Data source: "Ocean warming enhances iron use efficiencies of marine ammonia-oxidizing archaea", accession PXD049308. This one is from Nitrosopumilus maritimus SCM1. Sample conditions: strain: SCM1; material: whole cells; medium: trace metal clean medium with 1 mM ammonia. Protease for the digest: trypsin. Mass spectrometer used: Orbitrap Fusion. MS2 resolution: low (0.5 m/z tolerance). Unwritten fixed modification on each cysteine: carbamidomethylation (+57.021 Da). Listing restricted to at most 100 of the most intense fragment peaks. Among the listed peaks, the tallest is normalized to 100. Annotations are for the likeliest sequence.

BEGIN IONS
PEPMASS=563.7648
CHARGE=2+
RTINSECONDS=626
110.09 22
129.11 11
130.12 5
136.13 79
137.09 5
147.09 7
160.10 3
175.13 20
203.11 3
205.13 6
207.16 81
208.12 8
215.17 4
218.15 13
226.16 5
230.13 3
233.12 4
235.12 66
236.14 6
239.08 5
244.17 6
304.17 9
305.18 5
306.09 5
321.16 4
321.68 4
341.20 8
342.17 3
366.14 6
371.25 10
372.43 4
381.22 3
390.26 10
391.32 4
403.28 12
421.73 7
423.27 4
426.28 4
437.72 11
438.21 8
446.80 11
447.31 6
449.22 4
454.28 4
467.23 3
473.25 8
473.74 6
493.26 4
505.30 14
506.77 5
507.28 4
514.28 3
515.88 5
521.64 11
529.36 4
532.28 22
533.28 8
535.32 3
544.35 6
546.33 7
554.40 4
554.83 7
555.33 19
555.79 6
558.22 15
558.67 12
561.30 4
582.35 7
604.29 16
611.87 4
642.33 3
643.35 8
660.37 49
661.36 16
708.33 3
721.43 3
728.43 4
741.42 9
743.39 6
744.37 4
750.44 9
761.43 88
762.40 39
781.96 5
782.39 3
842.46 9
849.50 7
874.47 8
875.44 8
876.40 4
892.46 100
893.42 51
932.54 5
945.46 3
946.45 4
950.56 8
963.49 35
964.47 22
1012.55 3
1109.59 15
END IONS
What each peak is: 175.13 y1, 304.17 y2, 403.28 y3, 532.28 y4, 660.37 y5, 761.43 y6, 892.46 y7, 446.80 y7++, 963.49 y8, 235.12 b2, 366.14 b3, 467.23 b4, 514.28 y4-H2O, 642.33 y5-H2O, 643.35 y5-NH3, 743.39 y6-H2O, 874.47 y7-H2O, 437.72 y7-H2O++, 945.46 y8-H2O, 946.45 y8-NH3, 218.15 b2-NH3, 449.22 b4-H2O, 207.16 a2, 533.28 y4 isotope, 661.36 y5 isotope, 762.40 y6 isotope, 893.42 y7 isotope, 964.47 y8 isotope
Peptide: YAMTQEVER
Confidence in the match: 0.99
Other candidates: none close
Mods: none
Formula: C47H75N13O17S
Theoretical neutral mass: 1125.5125 Da
Error: +2.3 ppm
Explained intensity: 56%
From protein: Precorrin-3B C17-methyltransferase (Nmar_1752, A9A2X1)
Protein's organism: Nitrosopumilus maritimus
Residues whose order the peaks leave open: none